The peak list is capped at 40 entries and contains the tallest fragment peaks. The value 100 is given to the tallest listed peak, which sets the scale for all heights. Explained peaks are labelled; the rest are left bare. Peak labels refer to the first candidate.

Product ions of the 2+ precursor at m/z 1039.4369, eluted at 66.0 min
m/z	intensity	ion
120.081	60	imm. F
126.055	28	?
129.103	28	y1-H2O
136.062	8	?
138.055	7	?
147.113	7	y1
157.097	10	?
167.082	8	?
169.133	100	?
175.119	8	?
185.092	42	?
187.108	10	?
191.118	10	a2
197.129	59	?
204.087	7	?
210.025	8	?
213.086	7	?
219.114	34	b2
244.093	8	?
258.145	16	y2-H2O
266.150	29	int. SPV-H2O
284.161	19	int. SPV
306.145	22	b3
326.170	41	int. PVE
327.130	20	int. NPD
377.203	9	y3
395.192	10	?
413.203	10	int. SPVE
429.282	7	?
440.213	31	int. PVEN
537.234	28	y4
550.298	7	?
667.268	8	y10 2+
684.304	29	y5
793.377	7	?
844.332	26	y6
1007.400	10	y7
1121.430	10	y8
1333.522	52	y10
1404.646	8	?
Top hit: FASPVENPDNYC(cam)FC(cam)TEK - firm
Formula: C90H128N22O31S2; Calculated monoisotopic mass: 2076.8557 Da; Bond coverage: 10 of 16; Source protein: Platelet glycoprotein 4 (CD36, P16671); Measured neutral mass: 2076.859 Da; Stretches of unproven order: F1-A2, P4-N7, P8-D9, T15-E16

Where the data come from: Organism: Homo sapiens. Fragmentation used: HCD.